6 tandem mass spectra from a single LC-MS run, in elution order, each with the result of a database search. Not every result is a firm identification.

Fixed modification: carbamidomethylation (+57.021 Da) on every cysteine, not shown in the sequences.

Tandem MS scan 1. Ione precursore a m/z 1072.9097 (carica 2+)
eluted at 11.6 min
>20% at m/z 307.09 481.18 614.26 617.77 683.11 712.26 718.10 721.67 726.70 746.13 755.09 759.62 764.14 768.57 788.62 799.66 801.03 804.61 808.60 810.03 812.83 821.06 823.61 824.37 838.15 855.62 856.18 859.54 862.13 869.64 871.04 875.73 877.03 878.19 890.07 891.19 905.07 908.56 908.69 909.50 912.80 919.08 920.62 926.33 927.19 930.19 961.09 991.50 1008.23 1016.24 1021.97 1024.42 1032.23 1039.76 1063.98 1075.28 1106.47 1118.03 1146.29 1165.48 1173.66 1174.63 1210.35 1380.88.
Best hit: unassigned

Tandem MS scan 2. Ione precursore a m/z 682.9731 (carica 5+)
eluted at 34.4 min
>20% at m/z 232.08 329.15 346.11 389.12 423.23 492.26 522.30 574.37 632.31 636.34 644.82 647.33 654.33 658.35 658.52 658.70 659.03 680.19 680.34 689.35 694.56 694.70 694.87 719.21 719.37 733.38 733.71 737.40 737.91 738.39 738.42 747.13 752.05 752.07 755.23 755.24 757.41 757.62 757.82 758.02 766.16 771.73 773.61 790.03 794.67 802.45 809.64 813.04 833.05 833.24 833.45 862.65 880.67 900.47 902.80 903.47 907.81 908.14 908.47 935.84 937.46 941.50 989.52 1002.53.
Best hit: SLQVYVGPFVKRSIRTHQNAQTYTNVYIK
Estimated confidence: 90%
Molecular formula: C155H244N44O43; Error: +0.9 ppm; Protein match: Polyadenylate-binding protein (PABP1D, A0AA51UD16); Order taken from the database: S1-Q3, V4-T22, Y27-K29
Peak identities:
329.15 b3
423.23 y3
522.30 y4
636.34 y5
719.37 y6-18 or a7
737.40 y6
900.47 y7

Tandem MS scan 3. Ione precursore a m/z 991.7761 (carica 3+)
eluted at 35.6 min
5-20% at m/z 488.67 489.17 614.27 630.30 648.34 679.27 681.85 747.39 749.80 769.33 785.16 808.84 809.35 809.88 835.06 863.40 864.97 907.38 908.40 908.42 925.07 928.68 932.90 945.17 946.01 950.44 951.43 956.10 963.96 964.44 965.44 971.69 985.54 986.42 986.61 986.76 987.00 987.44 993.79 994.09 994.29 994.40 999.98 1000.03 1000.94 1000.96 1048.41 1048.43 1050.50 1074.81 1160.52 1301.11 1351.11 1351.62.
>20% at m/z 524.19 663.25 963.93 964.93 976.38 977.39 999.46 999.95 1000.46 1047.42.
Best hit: no reliable match

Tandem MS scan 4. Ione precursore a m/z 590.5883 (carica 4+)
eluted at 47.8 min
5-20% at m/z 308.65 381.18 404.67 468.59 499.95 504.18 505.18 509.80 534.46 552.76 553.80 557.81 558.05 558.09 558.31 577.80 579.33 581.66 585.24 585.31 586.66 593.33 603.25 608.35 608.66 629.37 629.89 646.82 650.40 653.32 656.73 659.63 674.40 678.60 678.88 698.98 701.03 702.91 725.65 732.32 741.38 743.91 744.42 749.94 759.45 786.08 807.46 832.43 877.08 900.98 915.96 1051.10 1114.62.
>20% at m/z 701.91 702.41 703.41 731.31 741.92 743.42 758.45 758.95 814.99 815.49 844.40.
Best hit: no peptide assigned

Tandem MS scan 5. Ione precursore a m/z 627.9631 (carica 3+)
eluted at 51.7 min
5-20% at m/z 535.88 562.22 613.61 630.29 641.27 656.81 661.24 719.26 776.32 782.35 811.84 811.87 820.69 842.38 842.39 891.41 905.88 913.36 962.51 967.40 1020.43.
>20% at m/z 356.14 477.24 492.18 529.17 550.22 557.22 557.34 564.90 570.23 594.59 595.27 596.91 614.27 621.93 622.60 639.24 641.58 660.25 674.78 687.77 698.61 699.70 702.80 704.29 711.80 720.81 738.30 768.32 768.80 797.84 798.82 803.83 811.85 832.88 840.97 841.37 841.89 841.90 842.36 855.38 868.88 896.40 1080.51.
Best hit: not identified

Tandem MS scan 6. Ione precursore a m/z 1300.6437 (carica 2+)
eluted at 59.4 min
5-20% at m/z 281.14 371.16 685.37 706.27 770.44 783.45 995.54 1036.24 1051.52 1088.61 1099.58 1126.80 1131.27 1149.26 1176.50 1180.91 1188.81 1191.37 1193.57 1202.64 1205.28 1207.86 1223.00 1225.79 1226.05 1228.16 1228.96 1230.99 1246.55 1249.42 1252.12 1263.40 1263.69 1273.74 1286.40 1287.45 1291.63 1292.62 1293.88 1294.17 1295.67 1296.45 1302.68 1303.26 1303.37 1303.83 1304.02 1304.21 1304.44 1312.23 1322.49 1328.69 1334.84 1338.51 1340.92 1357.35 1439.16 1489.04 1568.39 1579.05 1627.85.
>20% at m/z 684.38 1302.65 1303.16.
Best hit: no peptide assigned

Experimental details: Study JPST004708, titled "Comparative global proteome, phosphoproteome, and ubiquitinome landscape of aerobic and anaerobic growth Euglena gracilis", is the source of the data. Sampled organism(s): Euglena gracilis. Euglena gracilis cells were grown aerobically in nitrogen-free medium and then shifted to sealed, dark, non-shaken anaerobic incubation for 2 days, to study metabolic adaptation to anoxia. Global proteome, phosphoproteome and ubiquitome were profiled with three biological replicates per condition; these runs are the ubiquitinome (K-GG enriched) set. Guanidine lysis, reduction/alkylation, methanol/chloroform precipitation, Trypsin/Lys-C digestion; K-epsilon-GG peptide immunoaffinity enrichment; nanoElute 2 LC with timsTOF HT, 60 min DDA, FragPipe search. Conditions of this sample: strain: NIES-48; material: cells; treatment: aerobic; medium: nitrogen-free modified Cramer-Myers medium pH 3.5; extract: K-epsilon-GG ubiquitin remnant peptide enrichment; method: timsTOF HT, 60 min gradient, DDA. Protease: trypsin. Fragment tolerance: 0.5 m/z.